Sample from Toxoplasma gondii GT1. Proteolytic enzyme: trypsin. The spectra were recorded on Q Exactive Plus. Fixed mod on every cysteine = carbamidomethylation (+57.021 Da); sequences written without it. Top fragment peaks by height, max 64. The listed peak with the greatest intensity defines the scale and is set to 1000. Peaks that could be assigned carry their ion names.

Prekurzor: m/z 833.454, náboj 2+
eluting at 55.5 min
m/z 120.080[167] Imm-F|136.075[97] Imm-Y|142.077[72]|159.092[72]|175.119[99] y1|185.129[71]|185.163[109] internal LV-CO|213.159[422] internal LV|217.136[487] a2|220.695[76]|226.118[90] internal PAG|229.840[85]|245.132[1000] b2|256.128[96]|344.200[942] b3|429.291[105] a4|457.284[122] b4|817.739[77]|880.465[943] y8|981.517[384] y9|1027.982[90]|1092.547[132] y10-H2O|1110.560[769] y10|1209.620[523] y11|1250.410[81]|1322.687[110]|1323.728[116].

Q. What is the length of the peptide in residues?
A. Number of residues: 15.

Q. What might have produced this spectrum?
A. MLVLVETPAGYGLFR
Confidence in the match: 99%

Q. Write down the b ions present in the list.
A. b2, b3 and b4.

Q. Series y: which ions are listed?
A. y1, y8, y9, y10 and y11.

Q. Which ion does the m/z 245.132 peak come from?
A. Identity of m/z 245.132: b2 - the first 2 residues (ML), charge 1+.

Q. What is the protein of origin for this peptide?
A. Putative nucleolar protein 5 (TGGT1_205510, S7UUJ5), residues 1 to 15.